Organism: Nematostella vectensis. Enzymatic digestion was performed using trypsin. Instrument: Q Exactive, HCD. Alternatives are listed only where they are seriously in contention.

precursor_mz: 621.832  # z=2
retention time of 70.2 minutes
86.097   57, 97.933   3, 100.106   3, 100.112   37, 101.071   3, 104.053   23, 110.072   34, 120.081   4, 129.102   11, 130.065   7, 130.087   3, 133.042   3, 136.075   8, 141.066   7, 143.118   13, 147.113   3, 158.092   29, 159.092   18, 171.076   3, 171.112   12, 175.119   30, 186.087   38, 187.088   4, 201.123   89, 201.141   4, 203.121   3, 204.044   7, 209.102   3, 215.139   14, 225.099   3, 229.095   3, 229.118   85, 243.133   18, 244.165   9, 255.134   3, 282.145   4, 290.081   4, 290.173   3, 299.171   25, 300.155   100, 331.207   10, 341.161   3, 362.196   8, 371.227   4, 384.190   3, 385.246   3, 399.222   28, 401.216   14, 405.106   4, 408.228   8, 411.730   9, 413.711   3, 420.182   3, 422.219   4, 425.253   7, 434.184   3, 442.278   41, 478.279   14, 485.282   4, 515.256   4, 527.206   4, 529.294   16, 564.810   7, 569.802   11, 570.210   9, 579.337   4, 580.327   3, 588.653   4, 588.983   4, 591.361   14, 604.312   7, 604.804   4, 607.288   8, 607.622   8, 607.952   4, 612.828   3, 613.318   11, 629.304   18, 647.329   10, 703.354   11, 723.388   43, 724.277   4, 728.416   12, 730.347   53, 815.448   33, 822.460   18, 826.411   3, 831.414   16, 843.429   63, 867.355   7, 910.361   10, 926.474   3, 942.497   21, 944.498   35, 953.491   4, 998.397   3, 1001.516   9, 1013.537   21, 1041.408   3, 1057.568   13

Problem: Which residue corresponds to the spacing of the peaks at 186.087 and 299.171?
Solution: The separation is 113.084, consistent with leucine or isoleucine (L/I) at residue mass 113.084.

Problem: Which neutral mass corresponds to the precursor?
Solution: It is 1241.649 Da, since (m/z − 1.00728) × 2 gives that value.

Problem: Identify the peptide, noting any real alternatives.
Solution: NALESHIFGVR (confidence 99%)

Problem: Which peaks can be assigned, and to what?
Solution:
- L/I immonium, 86.097
- H immonium, 110.072
- F immonium, 120.081
- a2, 158.092
- y1, 175.119
- b2, 186.087
- b3-NH3, 282.145
- b3, 299.171
- y3, 331.207
- y7-H2O^2, 399.222
- y7^2, 408.228
- y4, 478.279
- b5, 515.256
- y9^2, 529.294
- y10^2, 564.810
- y5, 591.361
- prec-H2O^2, 612.828
- prec-NH3^2, 613.318
- y6, 728.416
- y7, 815.448
- y8-H2O, 926.474
- y8, 944.498
- y9, 1057.568

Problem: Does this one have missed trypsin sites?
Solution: No missed cleavages.

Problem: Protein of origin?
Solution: Hypoxia up-regulated protein 1 (NEMVEDRAFT_v1g172038, A7SM46), residues 752 to 762.